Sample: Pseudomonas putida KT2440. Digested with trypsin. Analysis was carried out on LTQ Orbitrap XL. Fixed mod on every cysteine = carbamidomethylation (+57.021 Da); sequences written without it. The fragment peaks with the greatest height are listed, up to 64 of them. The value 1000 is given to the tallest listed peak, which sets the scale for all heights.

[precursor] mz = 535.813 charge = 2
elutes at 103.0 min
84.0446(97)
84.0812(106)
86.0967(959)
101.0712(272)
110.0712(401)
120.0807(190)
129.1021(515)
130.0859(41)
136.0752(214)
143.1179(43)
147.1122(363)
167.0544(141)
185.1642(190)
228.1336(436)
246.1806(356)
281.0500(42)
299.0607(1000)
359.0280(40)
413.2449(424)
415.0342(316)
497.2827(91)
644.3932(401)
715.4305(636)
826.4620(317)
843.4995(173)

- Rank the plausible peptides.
  1. AGVQAGDLIVK	firm, 99%

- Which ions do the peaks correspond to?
  m/z 147.1122: y1
m/z 246.1806: y2
m/z 644.3932: y6
m/z 715.4305: y7
m/z 843.4995: y8
m/z 228.1336: b3
m/z 129.1021: y1-18
m/z 130.0859: y1-17
m/z 826.4620: y8-17
m/z 413.2449: y8-18(2+)
m/z 101.0712: a2
m/z 84.0446: Imm-Q-17
m/z 84.0812: Imm-K-17
m/z 86.0967: Imm-L/I

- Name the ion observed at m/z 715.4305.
  The peak at m/z 715.4305 comes from y7, that is, the last 7 residues (AGDLIVK), charge 1+.

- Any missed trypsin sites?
  No.

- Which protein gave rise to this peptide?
  Carboxy-terminal-processing protease (ctpA, Q88CX2), residues 136 to 146.

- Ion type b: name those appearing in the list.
  b3.